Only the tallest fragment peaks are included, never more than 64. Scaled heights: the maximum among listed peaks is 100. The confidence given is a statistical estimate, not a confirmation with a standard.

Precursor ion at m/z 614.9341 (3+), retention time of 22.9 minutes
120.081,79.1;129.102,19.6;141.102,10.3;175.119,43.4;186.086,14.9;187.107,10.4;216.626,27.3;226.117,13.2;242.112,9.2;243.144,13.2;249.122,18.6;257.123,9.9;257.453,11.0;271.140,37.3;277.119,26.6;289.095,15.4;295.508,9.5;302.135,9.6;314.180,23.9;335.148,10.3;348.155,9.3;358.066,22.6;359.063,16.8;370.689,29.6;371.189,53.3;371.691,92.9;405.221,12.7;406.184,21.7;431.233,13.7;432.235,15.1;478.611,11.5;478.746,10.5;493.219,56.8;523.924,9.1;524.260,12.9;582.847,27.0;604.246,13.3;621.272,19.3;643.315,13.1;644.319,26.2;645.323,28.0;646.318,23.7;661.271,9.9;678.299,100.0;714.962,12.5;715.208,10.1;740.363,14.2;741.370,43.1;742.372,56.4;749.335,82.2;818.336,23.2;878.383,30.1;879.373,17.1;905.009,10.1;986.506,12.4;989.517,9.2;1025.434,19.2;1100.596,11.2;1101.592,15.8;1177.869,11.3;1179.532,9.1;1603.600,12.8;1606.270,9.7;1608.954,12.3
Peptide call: AK[GG]C[Carbamidomethyl]QSEFEAGQSAC[Carbamidomethyl]R
Certainty: near certain, 99%
Modified residues: a diglycine remnant of ubiquitin on K2, carbamidomethylation on C3 and carbamidomethylation on C14; Elemental formula: C72H115N25O28S2; Error: +1.1 ppm; Bond coverage: 10 of 14; Protein: BAG domain (A0A0F7SIK6); Position in protein: 251-265; Neutral mass: 1841.780 Da; Residues the ladder does not order: A1-K2, C3-E6
Fragment assignments:
120.081,79.1 [Imm-F];129.102,19.6 [?];141.102,10.3 [?];175.119,43.4 [y1];186.086,14.9 [?];187.107,10.4 [?];216.626,27.3 [?];226.117,13.2 [?];242.112,9.2 [?];243.144,13.2 [?];249.122,18.6 [?];257.123,9.9 [int AGQ];257.453,11.0 [?];271.140,37.3 [?];277.119,26.6 [?];289.095,15.4 [?];295.508,9.5 [?];302.135,9.6 [y5-H2O++];314.180,23.9 [b2];335.148,10.3 [y2];348.155,9.3 [int FEA];358.066,22.6 [?];359.063,16.8 [?];370.689,29.6 [?];371.189,53.3 [?];371.691,92.9 [?];405.221,12.7 [?];406.184,21.7 [y3];431.233,13.7 [?];432.235,15.1 [?];478.611,11.5 [?];478.746,10.5 [?];493.219,56.8 [y4];523.924,9.1 [?];524.260,12.9 [?];582.847,27.0 [?];604.246,13.3 [y5-NH3];621.272,19.3 [y5];643.315,13.1 [?];644.319,26.2 [?];645.323,28.0 [?];646.318,23.7 [?];661.271,9.9 [y6-NH3];678.299,100.0 [y6];714.962,12.5 [?];715.208,10.1 [?];740.363,14.2 [?];741.370,43.1 [?];742.372,56.4 [?];749.335,82.2 [y7];818.336,23.2 [b6];878.383,30.1 [y8];879.373,17.1 [?];905.009,10.1 [?];986.506,12.4 [?];989.517,9.2 [?];1025.434,19.2 [y9];1100.596,11.2 [?];1101.592,15.8 [?];1177.869,11.3 [?];1179.532,9.1 [?];1603.600,12.8 [?];1606.270,9.7 [?];1608.954,12.3 [?]

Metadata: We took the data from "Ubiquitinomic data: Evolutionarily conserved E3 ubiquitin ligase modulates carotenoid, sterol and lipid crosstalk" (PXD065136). The sample analysed here came from Phaffia rhodozyma. The study asks how the E3 ubiquitin ligase PTR1 regulates carotenoid, sterol and lipid metabolism in the astaxanthin-producing yeast Xanthophyllomyces dendrorhous. Ubiquitinated peptides from wild-type strain CBS 6938 cells were compared with those from a PTR1-disrupted mutant. Conditions of this sample: strain: CBS 6938; genotype: wild type; material: cells; time: 12 h culture; extract: K-ε-GG ubiquitin remnant peptide enrichment. Protease: trypsin. Spectra were recorded on Q Exactive HF-X using HCD fragmentation.